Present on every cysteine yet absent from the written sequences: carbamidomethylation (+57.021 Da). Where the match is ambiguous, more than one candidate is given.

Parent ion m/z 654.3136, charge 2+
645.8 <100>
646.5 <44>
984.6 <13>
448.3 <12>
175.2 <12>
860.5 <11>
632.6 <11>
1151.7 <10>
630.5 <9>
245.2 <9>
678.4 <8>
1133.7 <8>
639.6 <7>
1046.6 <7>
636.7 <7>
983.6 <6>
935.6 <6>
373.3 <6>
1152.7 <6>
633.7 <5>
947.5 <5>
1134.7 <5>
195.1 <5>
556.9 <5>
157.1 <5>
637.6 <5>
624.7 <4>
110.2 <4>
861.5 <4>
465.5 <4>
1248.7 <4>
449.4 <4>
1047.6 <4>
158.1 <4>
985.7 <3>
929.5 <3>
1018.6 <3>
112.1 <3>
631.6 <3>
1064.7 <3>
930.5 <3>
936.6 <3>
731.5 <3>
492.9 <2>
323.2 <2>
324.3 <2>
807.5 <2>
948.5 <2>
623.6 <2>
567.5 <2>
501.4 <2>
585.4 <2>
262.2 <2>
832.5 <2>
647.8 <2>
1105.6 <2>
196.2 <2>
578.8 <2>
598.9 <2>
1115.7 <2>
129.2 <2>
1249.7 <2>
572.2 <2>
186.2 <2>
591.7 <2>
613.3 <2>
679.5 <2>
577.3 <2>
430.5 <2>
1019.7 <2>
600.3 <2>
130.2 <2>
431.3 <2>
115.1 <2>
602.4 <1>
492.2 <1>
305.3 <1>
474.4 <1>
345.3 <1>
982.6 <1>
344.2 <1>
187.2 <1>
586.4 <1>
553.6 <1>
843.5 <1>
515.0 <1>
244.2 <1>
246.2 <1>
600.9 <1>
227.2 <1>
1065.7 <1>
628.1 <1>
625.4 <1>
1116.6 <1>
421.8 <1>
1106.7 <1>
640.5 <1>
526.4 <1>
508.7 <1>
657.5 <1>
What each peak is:
y1: 175.2
y2: 262.2
y4: 448.3
y6: 678.4
y7: 807.5
y8: 935.6
y9: 1064.7
y10: 1151.7
b3: 373.3
b4: 501.4
b5: 630.5
b6: 731.5
b7: 860.5
b8: 947.5
y1-H2O: 157.1
y2-NH3: 245.2
b8-H2O: 929.5
a7: 832.5
a9: 1018.6
p-H2O++: 645.8
y4 iso1: 449.4
b5 iso1: 631.6
y6 iso1: 679.5
b7 iso1: 861.5
y8 iso1: 936.6
b8 iso1: 948.5
y9 iso1: 1065.7
y10 iso1: 1152.7
Best candidate: RSEQETESVSR
Probability correct: 99%
Next best: none found
Mods: none
Theoretical neutral mass: 1306.6113 Da
Intensity explained: 50%
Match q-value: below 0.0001
Protein: Uncharacterized protein (TGME49_266080, S8EZ69)
Neutral mass: 1306.613 Da

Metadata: Taxon: Toxoplasma gondii. Digestion protease: trypsin. Measured on Orbitrap Eclipse. Fragment m/z values are accurate only to about 0.5.